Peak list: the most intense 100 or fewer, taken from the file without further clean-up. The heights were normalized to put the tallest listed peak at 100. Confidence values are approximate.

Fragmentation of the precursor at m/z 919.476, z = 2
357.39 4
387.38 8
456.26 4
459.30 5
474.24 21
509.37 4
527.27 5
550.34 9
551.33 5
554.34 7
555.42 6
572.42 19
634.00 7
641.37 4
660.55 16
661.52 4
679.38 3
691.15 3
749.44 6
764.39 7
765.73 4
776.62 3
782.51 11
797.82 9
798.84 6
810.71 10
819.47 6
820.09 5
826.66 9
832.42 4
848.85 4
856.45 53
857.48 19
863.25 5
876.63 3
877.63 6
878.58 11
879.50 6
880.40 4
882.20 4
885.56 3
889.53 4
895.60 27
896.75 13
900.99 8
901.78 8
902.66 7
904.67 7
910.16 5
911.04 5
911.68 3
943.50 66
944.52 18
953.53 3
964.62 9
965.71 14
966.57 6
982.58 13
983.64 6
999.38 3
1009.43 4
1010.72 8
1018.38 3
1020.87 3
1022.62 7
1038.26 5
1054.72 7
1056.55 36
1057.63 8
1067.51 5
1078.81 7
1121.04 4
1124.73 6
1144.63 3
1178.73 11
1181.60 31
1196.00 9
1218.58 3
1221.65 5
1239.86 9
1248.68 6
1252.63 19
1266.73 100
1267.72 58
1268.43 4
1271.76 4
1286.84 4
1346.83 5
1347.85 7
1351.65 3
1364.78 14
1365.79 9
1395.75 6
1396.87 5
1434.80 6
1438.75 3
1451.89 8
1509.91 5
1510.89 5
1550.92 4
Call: ISQNEPILSPVWSPDR (99%)
PTMs: none
Formula: C82H128N22O26
Explained intensity: 65%
Bond coverage: 10 of 15
Peaks accounted for:
387.38 → y3
456.26 → y4-H2O
474.24 → y4
554.34 → b5-H2O
572.42 → b5
641.37 → a6
660.55 → y5
661.52 → y5 13C
764.39 → b7-H2O
782.51 → b7
810.71 → y14-H2O^2
819.47 → y14^2
856.45 → y7
857.48 → y7 13C
877.63 → b8-H2O
878.58 → b8-NH3
879.50 → b8-NH3 13C
895.60 → b8
896.75 → b8 13C
943.50 → y8
944.52 → y8 13C
964.62 → b9-H2O
982.58 → b9
983.64 → b9 13C
1056.55 → y9
1057.63 → y9 13C
1178.73 → b11
1248.68 → y11-H2O
1266.73 → y11
1267.72 → y11 13C
1346.83 → b12-H2O
1347.85 → b12-NH3
1364.78 → b12
1365.79 → b12 13C
1395.75 → y12
1396.87 → y12 13C
1434.80 → b13-NH3
1451.89 → b13
1509.91 → y13
1510.89 → y13 13C

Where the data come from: The study's record names Bathymodiolus thermophilus and Bathymodiolus azoricus. Cleavage enzyme: trypsin. Fragment m/z values are accurate only to about 0.5.